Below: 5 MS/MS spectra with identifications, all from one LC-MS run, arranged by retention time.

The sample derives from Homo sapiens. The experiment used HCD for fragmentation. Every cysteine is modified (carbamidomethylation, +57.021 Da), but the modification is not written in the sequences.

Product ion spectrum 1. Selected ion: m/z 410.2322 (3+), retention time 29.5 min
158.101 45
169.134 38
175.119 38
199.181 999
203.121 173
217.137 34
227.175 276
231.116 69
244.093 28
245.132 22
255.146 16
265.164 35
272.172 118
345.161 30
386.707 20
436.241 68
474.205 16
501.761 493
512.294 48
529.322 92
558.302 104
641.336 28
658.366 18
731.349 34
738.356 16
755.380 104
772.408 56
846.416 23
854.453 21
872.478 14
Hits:
  LLMVNETRPR (secure)
Peaks accounted for:
y1	175.119
y2	272.172
y4	529.322
y4++	265.164
y5	658.366
y6	772.408
y6++	386.707
y7++	436.241
y8++	501.761
y9++	558.302
b2	227.175
y2-NH3	255.146
y4-NH3	512.294
y5-NH3	641.336
y6-NH3	755.380
y7-NH3	854.453
a2	199.181
internal MV-CO	203.121
internal LM-CO	217.137
internal MV	231.116
internal NE	244.093
internal LM	245.132
internal MVN	345.161
internal MVNE	474.205

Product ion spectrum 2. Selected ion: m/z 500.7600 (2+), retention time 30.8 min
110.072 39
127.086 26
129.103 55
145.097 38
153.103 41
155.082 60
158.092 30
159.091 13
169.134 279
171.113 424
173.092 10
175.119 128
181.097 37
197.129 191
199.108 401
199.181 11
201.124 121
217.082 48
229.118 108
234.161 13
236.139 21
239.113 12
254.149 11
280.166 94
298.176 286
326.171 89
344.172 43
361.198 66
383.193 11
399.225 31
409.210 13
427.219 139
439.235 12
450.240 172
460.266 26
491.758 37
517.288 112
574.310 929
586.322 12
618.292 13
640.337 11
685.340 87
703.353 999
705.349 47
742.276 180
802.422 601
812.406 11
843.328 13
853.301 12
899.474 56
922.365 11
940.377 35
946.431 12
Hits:
  TPVQ[Deamidated]GGVWR (probable)
Peaks accounted for:
y1	175.119
y2	361.198
y3	460.266
y4	517.288
y5	574.310
y6	703.353
y7	802.422
y8	899.474
y8++	450.240
b2	199.108
b3	298.176
b4	427.219
b7	640.337
y1-NH3	158.092
y2-NH3	344.172
b2-H2O	181.097
b3-H2O	280.166
b4-H2O	409.210
a2	171.113
a4	399.225
p-H2O++	491.758
internal PV-CO	169.134
internal PV	197.129
internal VQ[Deamidated]-CO	201.124
internal VQ[Deamidated]	229.118
internal PVQ[Deamidated]	326.171
internal PVQ[Deamidated]G	383.193
imm W	159.091

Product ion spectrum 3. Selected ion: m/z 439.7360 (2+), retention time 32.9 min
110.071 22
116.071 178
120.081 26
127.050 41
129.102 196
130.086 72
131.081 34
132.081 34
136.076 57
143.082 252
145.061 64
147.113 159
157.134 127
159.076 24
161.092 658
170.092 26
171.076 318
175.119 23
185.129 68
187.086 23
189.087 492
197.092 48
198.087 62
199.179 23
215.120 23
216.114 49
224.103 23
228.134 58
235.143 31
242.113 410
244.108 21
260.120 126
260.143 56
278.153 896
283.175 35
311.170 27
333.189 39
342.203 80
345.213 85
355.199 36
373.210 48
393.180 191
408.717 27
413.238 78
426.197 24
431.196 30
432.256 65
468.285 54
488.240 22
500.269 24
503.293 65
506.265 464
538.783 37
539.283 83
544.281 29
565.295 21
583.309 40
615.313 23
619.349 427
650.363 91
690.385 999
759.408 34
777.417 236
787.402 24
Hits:
  TSAILDMK (secure)
Peaks accounted for:
y1	147.113
y2	278.153
y3	393.180
y4	506.265
y5	619.349
y6	690.385
y7	777.417
b2	189.087
b4	373.210
y1-H2O	129.102
y1-NH3	130.086
y2-H2O	260.143
y7-H2O	759.408
b2-H2O	171.076
b3-H2O	242.113
b4-H2O	355.199
b5-H2O	468.285
b6-H2O	583.309
a2	161.092
a4	345.213
internal SA-CO	131.081
internal AI-CO	157.134
internal SA	159.076
internal AI	185.129
internal ILD	342.203
internal AILD	413.238

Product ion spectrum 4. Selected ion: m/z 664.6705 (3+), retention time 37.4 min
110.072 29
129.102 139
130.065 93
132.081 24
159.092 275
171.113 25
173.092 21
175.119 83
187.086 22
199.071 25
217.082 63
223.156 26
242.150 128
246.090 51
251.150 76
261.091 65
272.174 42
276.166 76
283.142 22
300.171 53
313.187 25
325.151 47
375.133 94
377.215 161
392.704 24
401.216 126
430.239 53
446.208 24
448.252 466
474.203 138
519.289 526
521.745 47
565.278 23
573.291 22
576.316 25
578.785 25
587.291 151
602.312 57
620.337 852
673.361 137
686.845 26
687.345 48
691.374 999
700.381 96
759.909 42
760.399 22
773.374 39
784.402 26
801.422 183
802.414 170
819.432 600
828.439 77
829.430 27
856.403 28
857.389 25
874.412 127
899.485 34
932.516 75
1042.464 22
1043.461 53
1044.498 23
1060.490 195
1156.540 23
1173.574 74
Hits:
  EGMRKNGTWLQATAATTR (secure)
Peaks accounted for:
y1	175.119
y2	276.166
y3	377.215
y4	448.252
y5	519.289
y6	620.337
y7	691.374
y8	819.432
y9	932.516
y14++	759.909
b5	602.312
b7	773.374
b8	874.412
b9	1060.490
b10	1173.574
b10++	587.291
b12++	686.845
y4-H2O	430.239
y7-H2O	673.361
y8-H2O	801.422
y8-NH3	802.414
y8-H2O++	401.216
y13-NH3++	687.345
b8-H2O	856.403
b8-NH3	857.389
b9-H2O++	521.745
b10-NH3++	578.785
internal AT	173.092
internal LQ	242.150
internal WL-CO	272.174
internal WL	300.171
internal LQA	313.187
imm W	159.092

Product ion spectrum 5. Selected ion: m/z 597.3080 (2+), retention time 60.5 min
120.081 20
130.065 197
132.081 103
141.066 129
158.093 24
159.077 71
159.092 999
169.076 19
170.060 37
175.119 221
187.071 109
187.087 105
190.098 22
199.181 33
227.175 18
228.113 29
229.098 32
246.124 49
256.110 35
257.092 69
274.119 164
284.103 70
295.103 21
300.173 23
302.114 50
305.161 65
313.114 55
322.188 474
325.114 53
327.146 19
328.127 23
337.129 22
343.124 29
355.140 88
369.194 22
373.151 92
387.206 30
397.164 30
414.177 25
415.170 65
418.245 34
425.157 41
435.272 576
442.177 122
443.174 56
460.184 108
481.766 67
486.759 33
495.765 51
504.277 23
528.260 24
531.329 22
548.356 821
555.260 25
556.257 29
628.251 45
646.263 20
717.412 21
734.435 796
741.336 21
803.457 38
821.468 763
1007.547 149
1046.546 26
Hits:
  ADWSWLLFR (secure)
Peaks accounted for:
y1	175.119
y2	322.188
y3	435.272
y4	548.356
y5	734.435
y6	821.468
y7	1007.547
y7++	504.277
b2	187.071
b3	373.151
b4	460.184
b5	646.263
y1-NH3	158.093
y2-NH3	305.161
y3-NH3	418.245
y4-NH3	531.329
y5-NH3	717.412
y6-H2O	803.457
y7-NH3++	495.765
b3-H2O	355.140
b4-H2O	442.177
b5-H2O	628.251
b6-H2O	741.336
a2	159.077
internal LL-CO	199.181
internal LL	227.175
internal WS-CO	246.124
internal WS-H2O	256.110
internal WS	274.119
internal WL	300.173
internal DW	302.114
internal SWL-H2O	369.194
internal SWL	387.206
imm F	120.081
imm W	159.092